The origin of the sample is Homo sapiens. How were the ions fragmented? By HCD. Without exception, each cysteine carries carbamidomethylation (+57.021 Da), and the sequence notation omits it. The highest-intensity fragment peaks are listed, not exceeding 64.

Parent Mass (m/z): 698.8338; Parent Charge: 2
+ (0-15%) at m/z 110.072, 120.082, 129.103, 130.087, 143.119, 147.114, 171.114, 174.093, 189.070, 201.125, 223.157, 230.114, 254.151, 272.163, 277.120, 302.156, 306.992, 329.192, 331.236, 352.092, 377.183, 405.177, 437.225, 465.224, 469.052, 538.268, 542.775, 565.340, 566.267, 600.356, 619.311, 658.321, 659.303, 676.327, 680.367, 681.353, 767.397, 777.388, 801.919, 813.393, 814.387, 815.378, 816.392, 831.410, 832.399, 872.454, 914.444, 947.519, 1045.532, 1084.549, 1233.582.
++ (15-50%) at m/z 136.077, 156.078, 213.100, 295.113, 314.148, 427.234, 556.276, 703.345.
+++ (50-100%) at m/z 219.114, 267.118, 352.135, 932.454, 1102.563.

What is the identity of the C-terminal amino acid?
Residue: histidine (H).

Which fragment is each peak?
267.118 a2, 1102.563 y10, 932.454 y8, 352.135 b3, 136.077 imm Y, 295.113 b2, 703.345 y6, 314.148 y3, 156.078 y1, 427.234 y4, 213.100 y2, 556.276 y5, 437.225 a4, 814.387 y7-NH3, 110.072 imm H, 831.410 y7, 120.082 imm F, 1045.532 y9, 1084.549 y10-H2O, 813.393 y7-H2O, 538.268 y5-H2O, 143.119 internal GL-CO, 230.114 internal TQ, 914.444 y8-H2O, 542.775 y10-H2O++, 566.267 b5, 302.156 internal MGL, 277.120 internal FE, 272.163 internal GLT, 189.070 internal MG, 171.114 internal GL, 254.151 internal GLT-H2O, 405.177 internal QFE, 465.224 b4, 377.183 internal TQF

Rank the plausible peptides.
YMGLTQFELTGH
Est. probability: 99%

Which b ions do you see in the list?
b2, b3, b4 and b5.

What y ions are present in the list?
y1, y2, y3, y4, y5, y6, y7, y8, y9 and y10.